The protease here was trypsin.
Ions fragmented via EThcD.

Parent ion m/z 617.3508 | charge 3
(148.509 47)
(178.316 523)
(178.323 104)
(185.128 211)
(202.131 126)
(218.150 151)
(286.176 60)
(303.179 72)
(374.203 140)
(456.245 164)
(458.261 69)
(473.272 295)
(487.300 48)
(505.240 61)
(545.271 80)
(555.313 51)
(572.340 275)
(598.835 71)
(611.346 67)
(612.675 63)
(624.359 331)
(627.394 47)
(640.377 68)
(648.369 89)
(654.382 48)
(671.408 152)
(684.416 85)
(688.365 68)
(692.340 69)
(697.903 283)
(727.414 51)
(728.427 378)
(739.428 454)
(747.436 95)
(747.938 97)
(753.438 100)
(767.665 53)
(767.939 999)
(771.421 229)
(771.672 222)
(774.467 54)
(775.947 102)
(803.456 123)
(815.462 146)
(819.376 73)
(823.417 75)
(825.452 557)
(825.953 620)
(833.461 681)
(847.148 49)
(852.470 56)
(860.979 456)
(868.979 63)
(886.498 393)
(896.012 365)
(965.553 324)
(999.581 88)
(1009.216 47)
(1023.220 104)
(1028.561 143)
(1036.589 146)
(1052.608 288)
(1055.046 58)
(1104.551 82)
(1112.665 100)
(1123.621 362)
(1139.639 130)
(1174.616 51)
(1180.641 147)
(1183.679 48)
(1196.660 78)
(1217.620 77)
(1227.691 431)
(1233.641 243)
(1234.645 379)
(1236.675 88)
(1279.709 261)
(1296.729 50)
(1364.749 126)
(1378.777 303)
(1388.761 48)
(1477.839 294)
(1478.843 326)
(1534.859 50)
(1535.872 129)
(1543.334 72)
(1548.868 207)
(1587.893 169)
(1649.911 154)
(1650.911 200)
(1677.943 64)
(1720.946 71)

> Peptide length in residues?
The peptide has 19 residues.

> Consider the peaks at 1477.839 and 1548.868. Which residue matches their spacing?
The gap is 71.029, which matches alanine (A), residue mass 71.037.

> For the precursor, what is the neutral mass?
Evaluating 3 × (m/z − 1.00728) gives 1849.031 Da.

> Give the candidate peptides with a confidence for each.
LADGVVVGSALIDHIATAK
Estimated probability: 0.99

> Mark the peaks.
218.150 y2 | 640.377 y6 | 1052.608 y10 | 1139.639 y11 | 1196.660 y12 | 598.835 y12²⁺ | 648.369 y13²⁺ | 697.903 y14²⁺ | 747.436 y15²⁺ | 775.947 y16²⁺ | 833.461 y17²⁺ | 868.979 y18²⁺ | 202.131 z2 | 303.179 z3 | 487.300 z5 | 624.359 z6 | 852.470 z8 | 965.553 z9 | 1036.589 z10 | 1123.621 z11 | 1180.641 z12 | 1279.709 z13 | 1378.777 z14 | 1534.859 z16 | 767.939 z16²⁺ | 185.128 b2 | 456.245 b5 | 555.313 b6 | 654.382 b7 | 374.203 c4 | 473.272 c5 | 572.340 c6 | 671.408 c7 | 728.427 c8 | 815.462 c9 | 886.498 c10 | 999.581 c11 | 1112.665 c12 | 1227.691 c13 | 1364.749 c14 | 1477.839 c15 | 739.428 c15²⁺ | 1548.868 c16 | 1649.911 c17 | 1720.946 c18 | 860.979 c18²⁺ | 1535.872 z16+H | 1650.911 z17+H | 611.346 parent-H2O³⁺ | 286.176 internal-IAT | 747.938 y15²⁺ 13C | 1478.843 c15 13C

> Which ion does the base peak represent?
The annotation at m/z 767.939 is z16²⁺, which stands for the last 16 residues (GVVVGSALIDHIATAK), charge 2+.